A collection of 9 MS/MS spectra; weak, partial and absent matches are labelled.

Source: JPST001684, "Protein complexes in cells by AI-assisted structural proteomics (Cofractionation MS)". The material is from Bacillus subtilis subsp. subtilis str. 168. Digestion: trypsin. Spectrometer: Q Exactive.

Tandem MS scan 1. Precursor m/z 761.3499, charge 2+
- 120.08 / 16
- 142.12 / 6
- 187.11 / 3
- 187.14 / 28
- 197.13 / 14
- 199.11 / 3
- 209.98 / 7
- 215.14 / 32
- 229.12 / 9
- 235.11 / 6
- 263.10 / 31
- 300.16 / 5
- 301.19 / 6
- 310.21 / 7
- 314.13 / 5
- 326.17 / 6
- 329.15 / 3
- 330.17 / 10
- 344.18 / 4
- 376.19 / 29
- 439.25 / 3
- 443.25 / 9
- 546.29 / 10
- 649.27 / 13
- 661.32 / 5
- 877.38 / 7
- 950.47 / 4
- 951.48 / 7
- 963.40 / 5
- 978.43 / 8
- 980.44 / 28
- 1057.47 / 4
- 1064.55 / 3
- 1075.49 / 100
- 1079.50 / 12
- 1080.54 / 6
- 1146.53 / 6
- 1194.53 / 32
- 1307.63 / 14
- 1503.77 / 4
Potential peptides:
1) FDLAPTDLGENC[+71.0371]R	0.90
Fragment matches:
- imm(F), 120.08
- internal PT, 199.11
- internal DL, 229.12
- a2, 235.11
- b2, 263.10
- internal DLA, 300.16
- internal PTD, 314.13
- internal TDL, 330.17
- b3, 376.19
- y5, 649.27
- y7, 877.38
- y8, 978.43
- y9-18, 1057.47
- y9, 1075.49
- y10, 1146.53

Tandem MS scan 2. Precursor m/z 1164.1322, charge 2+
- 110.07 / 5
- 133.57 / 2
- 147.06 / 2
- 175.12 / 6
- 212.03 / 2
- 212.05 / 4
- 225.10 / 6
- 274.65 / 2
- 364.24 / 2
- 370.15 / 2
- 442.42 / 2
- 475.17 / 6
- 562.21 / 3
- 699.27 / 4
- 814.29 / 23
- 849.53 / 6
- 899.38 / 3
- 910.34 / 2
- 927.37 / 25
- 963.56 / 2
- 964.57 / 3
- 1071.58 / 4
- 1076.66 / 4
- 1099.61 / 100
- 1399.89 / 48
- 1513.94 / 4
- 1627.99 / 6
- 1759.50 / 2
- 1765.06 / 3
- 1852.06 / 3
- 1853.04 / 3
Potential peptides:
1) YC[+71.0371]HSHDIPIILNPAPARPLK via the M+1 peak	0.90
Fragment matches:
- imm(H), 110.07
- internal HS, 225.10
- b3, 475.17
- b4, 562.21
- b5, 699.27
- b6, 814.29
- y8, 849.53
- a7, 899.38
- b7, 927.37
- y9, 963.56
- y9 M+1, 964.57
- y10, 1076.66
- y13, 1399.89
- y15, 1627.99
- y16, 1765.06
- y17, 1852.06

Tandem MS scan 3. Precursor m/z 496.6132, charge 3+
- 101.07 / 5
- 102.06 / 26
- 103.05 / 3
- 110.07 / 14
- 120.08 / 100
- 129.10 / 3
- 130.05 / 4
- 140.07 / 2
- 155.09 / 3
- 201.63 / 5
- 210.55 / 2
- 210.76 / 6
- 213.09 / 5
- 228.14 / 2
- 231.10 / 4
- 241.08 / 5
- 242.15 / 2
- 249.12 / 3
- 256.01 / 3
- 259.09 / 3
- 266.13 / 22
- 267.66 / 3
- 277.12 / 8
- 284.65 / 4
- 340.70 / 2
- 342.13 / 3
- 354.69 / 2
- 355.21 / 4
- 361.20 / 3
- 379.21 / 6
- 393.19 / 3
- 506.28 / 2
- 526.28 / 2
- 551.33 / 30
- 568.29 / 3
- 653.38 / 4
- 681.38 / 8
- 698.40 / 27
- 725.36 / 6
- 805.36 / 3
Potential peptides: no reliable match

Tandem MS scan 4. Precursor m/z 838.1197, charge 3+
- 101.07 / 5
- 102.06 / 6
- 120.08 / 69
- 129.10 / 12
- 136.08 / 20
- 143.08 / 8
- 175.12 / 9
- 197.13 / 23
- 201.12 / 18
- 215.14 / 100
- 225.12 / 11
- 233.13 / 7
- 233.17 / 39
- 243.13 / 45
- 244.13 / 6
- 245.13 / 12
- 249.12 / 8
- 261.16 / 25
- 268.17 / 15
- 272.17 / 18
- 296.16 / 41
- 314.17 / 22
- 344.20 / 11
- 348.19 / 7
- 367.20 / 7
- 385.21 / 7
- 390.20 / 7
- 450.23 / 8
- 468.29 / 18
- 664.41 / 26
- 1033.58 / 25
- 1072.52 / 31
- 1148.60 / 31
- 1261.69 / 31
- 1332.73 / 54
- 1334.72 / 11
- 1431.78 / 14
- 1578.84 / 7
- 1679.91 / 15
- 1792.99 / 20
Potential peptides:
1) ELAATSFLTFVALDSN[Ammonia-loss]GKPVPVPR	0.70
Fragment matches:
- a1, 102.06
- imm(F), 120.08
- internal AA, 143.08
- y1, 175.12
- internal PV, 197.13
- a2, 215.14
- b2-18, 225.12
- internal FL-28, 233.17
- b2, 243.13
- internal TF, 249.12
- internal FL, 261.16
- y2, 272.17
- b3-18, 296.16
- b3, 314.17
- internal SFL, 348.19
- b4-18, 367.20
- b4, 385.21
- y4, 468.29
- y6, 664.41
- y10, 1033.58
- y11, 1148.60
- y12, 1261.69
- y13, 1332.73
- y14, 1431.78
- y16, 1679.91
- y17, 1792.99

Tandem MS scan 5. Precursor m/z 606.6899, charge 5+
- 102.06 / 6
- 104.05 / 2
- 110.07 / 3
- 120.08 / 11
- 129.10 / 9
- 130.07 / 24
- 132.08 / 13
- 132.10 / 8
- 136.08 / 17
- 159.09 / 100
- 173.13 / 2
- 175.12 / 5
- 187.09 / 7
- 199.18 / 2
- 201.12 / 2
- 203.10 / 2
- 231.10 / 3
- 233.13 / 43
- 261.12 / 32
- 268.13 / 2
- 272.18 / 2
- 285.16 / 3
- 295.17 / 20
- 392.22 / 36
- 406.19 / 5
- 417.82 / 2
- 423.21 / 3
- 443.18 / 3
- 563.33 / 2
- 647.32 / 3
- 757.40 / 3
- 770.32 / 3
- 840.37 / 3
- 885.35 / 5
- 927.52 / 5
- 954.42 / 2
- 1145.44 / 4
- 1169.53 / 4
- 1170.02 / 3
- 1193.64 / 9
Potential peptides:
1) REHMTDDMEKPTHAIDSLTEWIPYI via the M+1 peak	0.90
Fragment matches:
- imm(E), 102.06
- imm(M), 104.05
- imm(H), 110.07
- y1, 132.10
- imm(Y), 136.08
- imm(W), 159.09
- internal SL-28, 173.13
- internal SL, 201.12
- b3-18^2+, 203.10
- internal TE, 231.10
- internal PY-28, 233.13
- internal PY, 261.12
- y2, 295.17
- y3, 392.22
- b3, 423.21
- b7^2+, 443.18
- b6, 770.32
- b14^2+, 840.37
- b7, 885.35
- b16^2+, 954.42
- b9, 1145.44
- b20^2+, 1169.53

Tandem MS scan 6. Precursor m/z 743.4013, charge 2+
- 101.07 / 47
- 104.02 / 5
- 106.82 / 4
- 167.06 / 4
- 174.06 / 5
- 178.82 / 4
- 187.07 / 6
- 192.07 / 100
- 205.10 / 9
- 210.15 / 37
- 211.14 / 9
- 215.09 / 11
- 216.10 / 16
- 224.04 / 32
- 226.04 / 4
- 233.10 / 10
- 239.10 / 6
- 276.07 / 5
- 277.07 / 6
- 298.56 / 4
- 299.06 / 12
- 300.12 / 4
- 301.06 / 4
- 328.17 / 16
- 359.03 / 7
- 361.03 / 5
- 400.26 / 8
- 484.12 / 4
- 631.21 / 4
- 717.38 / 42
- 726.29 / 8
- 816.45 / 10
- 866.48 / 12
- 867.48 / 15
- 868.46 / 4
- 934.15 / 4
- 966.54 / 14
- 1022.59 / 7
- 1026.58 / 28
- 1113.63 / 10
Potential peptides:
1) MTINPLVPSDTVAK	0.85
Fragment matches:
- a2, 205.10
- b2-18, 215.09
- b2, 233.10
- internal PSD, 300.12
- b3-18, 328.17
- y4-18, 400.26
- y7, 717.38
- y8, 816.45
- b8, 866.48
- y10, 1026.58

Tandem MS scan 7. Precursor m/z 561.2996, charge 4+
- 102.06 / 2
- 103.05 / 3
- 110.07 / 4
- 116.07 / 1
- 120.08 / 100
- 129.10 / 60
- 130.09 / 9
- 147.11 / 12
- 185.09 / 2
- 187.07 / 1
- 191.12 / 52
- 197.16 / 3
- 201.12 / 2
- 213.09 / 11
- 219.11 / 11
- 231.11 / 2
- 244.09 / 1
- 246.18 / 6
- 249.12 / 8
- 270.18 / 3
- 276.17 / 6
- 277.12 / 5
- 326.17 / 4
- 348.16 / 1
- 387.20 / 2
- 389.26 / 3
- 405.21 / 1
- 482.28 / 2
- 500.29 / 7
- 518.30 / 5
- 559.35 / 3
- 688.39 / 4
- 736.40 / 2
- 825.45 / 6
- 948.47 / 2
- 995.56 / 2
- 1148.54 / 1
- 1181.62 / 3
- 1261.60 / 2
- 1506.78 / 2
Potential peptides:
1) AFEFKLPDIGEGIHEGE[Methyl]IVK	0.80
Fragment matches:
- imm(E), 102.06
- imm(H), 110.07
- imm(F), 120.08
- y1-18, 129.10
- y1-17, 130.09
- y1, 147.11
- internal PD-28, 185.09
- internal GE, 187.07
- a2, 191.12
- internal PD, 213.09
- b2, 219.11
- internal GEG, 244.09
- y2, 246.18
- internal FE-28, 249.12
- internal FK, 276.17
- internal FE, 277.12
- internal LPD, 326.17
- b3, 348.16
- internal EFK-18, 387.20
- internal FKL, 389.26
- internal EFK, 405.21
- internal EFKL, 518.30
- y5, 559.35
- y6, 688.39
- b6, 736.40
- y7, 825.45
- b8, 948.47
- y9, 995.56
- y11, 1181.62
- y14, 1506.78

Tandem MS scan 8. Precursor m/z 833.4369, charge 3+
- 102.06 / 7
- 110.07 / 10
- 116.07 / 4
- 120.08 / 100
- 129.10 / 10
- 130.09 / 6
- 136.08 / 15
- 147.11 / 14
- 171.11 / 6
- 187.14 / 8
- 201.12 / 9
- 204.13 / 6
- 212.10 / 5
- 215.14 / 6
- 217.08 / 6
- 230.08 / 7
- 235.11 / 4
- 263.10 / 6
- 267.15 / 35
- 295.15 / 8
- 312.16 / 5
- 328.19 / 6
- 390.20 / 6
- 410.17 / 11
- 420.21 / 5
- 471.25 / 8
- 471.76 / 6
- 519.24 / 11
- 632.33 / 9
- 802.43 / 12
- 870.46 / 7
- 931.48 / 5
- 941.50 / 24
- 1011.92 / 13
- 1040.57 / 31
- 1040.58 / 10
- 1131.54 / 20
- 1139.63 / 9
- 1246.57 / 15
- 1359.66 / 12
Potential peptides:
1) AIDRSEVVAVVLDGE[Methyl]EGIIEQDK	0.75
2) AIDRSEVVAVVLDGEE[Methyl]GIIEQDK	0.10
Fragment matches (best match):
- imm(E), 102.06
- y1-18, 129.10
- y1-17, 130.09
- y1, 147.11
- internal EVV, 328.19
- y3, 390.20
- b9^2+, 471.25
- y4, 519.24
- y5, 632.33
- y7, 802.43
- b8, 870.46
- y8, 931.48
- b9, 941.50
- b10, 1040.58
- y10, 1131.54
- b11, 1139.63
- y11, 1246.57
- y12, 1359.66

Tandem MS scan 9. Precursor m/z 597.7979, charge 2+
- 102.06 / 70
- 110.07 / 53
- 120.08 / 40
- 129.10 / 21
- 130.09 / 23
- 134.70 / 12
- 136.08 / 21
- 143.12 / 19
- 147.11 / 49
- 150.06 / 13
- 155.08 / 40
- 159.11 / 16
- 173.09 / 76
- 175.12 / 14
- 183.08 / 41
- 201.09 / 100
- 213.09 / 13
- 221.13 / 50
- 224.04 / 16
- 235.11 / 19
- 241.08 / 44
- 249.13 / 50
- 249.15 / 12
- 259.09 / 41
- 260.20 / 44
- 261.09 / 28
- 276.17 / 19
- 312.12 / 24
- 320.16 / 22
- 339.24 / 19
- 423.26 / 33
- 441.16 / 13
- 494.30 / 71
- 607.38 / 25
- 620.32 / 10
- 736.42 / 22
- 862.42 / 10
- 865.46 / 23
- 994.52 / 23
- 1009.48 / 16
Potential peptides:
1) EAEEEIAYIK	0.99
Fragment matches:
- a1, 102.06
- y1-18, 129.10
- y1-17, 130.09
- imm(Y), 136.08
- y1, 147.11
- a2, 173.09
- b2-18, 183.08
- b2, 201.09
- internal AY, 235.11
- internal EE-18, 241.08
- internal EE, 259.09
- y2, 260.20
- b3-18, 312.12
- y3, 423.26
- b4-18, 441.16
- y4, 494.30
- y5, 607.38
- y6, 736.42
- y7, 865.46
- y8, 994.52